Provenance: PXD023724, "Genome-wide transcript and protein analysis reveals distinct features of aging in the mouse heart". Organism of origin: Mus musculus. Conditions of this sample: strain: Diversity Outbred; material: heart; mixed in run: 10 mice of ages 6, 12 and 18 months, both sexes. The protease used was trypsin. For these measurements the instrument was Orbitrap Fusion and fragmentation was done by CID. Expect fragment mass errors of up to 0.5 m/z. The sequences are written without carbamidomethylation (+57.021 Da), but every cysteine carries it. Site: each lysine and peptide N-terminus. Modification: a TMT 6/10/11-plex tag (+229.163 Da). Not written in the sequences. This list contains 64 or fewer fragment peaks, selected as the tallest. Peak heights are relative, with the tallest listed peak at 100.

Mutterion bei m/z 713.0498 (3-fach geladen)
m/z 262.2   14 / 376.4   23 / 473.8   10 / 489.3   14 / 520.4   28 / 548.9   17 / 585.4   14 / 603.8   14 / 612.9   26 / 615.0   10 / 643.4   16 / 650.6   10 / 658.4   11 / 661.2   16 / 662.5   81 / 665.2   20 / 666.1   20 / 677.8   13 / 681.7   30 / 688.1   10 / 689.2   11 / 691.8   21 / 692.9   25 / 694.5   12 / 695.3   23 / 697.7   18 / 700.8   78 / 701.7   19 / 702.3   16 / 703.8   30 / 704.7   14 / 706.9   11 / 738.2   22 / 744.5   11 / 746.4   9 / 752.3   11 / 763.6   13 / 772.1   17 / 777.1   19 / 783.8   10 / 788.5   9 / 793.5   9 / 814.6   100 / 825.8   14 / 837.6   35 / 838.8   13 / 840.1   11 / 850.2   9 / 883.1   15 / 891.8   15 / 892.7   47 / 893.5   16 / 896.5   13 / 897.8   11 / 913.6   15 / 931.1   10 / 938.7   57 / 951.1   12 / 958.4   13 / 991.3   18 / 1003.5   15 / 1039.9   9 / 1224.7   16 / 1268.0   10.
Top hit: FLCLEFGQVNDPLISR [0.99]
Modifications: only the fixed ones
Elemental formula: C94[13C]4H154N23[15N]O27S
Theoretical neutral mass: 2136.1241 Da
Share of listed intensity explained: 44%
Bond coverage: 9 of 15
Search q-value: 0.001
Protein: 2-methoxy-6-polyprenyl-1,4-benzoquinol methylase, mitochondrial (Coq5, Q9CXI0)
Protein positions: 242-257
Order not fixed by the main ion series: F1-C3, F6-Q8, S15-R16
Identified fragments: 262.2 [y2] | 585.4 [y5] | 612.9 [b8²⁺] | 650.6 [b3] | 662.5 [b9²⁺] | 688.1 [y12²⁺] | 700.8 [y6] | 701.7 [y6 13C] | 744.5 [y13²⁺] | 763.6 [b4] | 777.1 [b11²⁺] | 814.6 [y7] | 825.8 [b12²⁺] | 892.7 [b5] | 893.5 [b5 13C] | 913.6 [y8] | 938.7 [b14²⁺] | 1224.7 [b8]